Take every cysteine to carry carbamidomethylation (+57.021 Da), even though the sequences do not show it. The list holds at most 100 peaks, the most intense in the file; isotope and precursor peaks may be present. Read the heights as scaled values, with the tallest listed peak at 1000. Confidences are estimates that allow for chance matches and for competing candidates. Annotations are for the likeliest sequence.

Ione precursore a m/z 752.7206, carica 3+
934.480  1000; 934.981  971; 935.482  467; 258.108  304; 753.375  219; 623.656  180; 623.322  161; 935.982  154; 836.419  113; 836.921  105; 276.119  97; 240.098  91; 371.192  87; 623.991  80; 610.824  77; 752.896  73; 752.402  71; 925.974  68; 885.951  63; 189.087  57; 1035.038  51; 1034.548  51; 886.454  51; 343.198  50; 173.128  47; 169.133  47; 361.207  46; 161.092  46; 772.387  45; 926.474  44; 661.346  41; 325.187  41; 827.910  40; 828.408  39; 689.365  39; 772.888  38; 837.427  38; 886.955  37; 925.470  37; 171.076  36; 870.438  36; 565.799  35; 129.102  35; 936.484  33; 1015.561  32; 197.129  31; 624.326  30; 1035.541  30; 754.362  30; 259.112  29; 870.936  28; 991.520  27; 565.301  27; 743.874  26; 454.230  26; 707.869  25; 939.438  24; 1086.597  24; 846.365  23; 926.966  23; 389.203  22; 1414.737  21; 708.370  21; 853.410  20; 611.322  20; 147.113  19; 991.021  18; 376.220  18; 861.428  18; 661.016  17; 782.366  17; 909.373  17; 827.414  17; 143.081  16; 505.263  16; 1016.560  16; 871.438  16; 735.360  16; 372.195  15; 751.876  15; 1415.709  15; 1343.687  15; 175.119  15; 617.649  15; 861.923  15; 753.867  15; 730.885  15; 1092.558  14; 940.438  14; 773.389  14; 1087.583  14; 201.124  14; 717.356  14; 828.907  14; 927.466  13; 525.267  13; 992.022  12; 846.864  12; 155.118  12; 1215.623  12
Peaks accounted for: 129.102 y1-H2O, 147.113 y1, 161.092 a2, 169.133 internal-PV-CO, 171.076 b2-H2O, 173.128 internal-SI-CO, 189.087 b2, 197.129 internal-PV, 201.124 internal-SI, 258.108 b3-H2O, 259.112 b3-H2O isotope, 276.119 b3, 325.187 internal-PVQ, 361.207 a4, 371.192 b4-H2O, 372.195 b4-H2O isotope, 376.220 y4, 389.203 b4, 454.230 internal-PVQE, 505.263 y5, 525.267 internal-PVQEA, 661.016 y18 3+, 707.869 y13 2+, 708.370 y13 2+ isotope, 772.387 y14 2+, 772.888 y14 2+ isotope, 773.389 y14 2+ 2nd isotope, 827.414 y15-H2O 2+, 827.910 y15-NH3 2+, 828.408 y15-NH3 2+ isotope, 828.907 y15-NH3 2+ 2nd isotope, 836.419 y15 2+, 836.921 y15 2+ isotope, 837.427 y15 2+ 2nd isotope, 885.951 y16 2+, 886.454 y16 2+ isotope, 886.955 y16 2+ 2nd isotope, 925.470 y17-H2O 2+, 925.974 y17-NH3 2+, 926.474 y17-NH3 2+ isotope, 934.480 y17 2+, 934.981 y17 2+ isotope, 935.482 y17 2+ 2nd isotope, 935.982 y17 2+ 3rd isotope, 991.021 y18 2+, 991.520 y18 2+ isotope, 992.022 y18 2+ 2nd isotope, 1015.561 y9, 1016.560 y9 isotope, 1034.548 y19 2+, 1086.597 y10, 1215.623 y11, 1343.687 y12, 1414.737 y13
Best candidate: TSSIPVQEAQEAPRKEEGATK (0.99)
Formula: C94H158N28O36
Calculated mass: 2255.1394 Da
Error: +0.3 ppm
Matched intensity: 72%
Source protein: Uncharacterized protein C6orf132 (C6orf132, Q5T0Z8)
Location: 312-332
Protein's organism: Homo sapiens

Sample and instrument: Species: Homo sapiens. The sample: strain: HCC1937; material: cells; extract: HLA class I bound peptides (immunoprecipitation); method: Q Exactive. Method used for fragmentation: HCD.